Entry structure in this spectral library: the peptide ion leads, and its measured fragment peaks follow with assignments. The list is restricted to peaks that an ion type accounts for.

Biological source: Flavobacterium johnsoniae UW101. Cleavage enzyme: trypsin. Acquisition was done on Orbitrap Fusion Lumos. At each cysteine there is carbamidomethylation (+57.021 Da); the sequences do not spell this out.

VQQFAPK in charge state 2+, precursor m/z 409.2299
101.070 6 imm Q
101.107 2 imm K
120.080 7 imm F
129.101 11 y1-18
130.085 4 y1-17
141.102 2 internal AP-28
147.112 14 y1
169.096 3 internal AP
200.138 3 a2
211.107 18 b2-17
226.154 18 y2-18
227.138 1 y2-17
228.133 19 b2
244.164 100 y2
248.138 5 internal QF-28
257.123 5 internal QQ
276.133 11 internal QF
297.190 1 y3-18
315.201 30 y3
347.170 15 internal QFA
356.191 4 b3
404.191 5 internal QQF
462.268 16 y4
475.228 4 internal QQFA
503.258 1 b4
573.300 20 y5-17
590.326 20 y5
701.357 25 y6-17
718.383 16 y6
Reliability: high, 99%

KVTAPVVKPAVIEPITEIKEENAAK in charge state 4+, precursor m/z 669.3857
228.169 37 b2
268.164 100 internal APV
296.195 48 internal PVV
400.253 28 b4
510.289 44 internal PAVIE
516.273 32 y9^2+
532.270 28 y5
566.788 23 y10^2+
596.375 30 b6
661.312 44 y6
671.861 46 y12^2+
695.442 40 b7
727.376 35 y13-18^2+
789.406 54 y7
792.927 23 y14^2+
902.491 31 y8
1132.577 70 y10
1342.710 98 y12
Reliability: high, 99%

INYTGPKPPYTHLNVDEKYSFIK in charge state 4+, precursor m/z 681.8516
200.138 19 a2
211.107 33 b2-17
226.154 82 internal PK
228.133 100 b2
237.122 17 internal YT-28
250.117 42 internal NY-28
251.149 12 internal HL
260.196 26 y2
265.117 11 internal YT
278.112 21 internal NY
283.175 29 internal GPK
380.159 17 internal YSF-18
391.194 13 b3
398.169 13 internal YSF
407.262 14 y3
448.746 38 y7-18^2+
494.295 32 y4
596.281 14 internal PPYTH
657.357 56 y5
678.359 14 y11^2+
778.738 12 y20^3+
785.450 20 y6
833.092 11 y21^3+
914.493 24 y7
927.471 26 y15^2+
975.995 93 y16^2+
1029.520 41 y8
1128.583 20 y9
1225.608 16 y10-17
1242.627 60 y10
1355.709 27 y11
Reliability: high, 99%

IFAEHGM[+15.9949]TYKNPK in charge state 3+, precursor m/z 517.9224
130.085 24 y1-17
136.075 14 imm Y
147.112 57 y1
226.154 24 y2-18
233.164 84 a2
244.164 94 y2
261.158 30 b2
338.144 20 internal AEH
358.207 27 y3
480.228 16 y12^3+
486.302 14 y4
514.267 47 y9-64^2+
546.267 61 y9^2+
601.783 12 y10-18^2+
602.282 13 y10-18^2+ 13C
610.787 14 y10^2+
614.307 53 y11-64^2+
646.305 100 y11^2+
687.840 62 y12-64^2+
719.840 99 y12^2+
750.410 16 y6
890.471 40 y8-64
954.468 32 y8
Reliability: high, 99%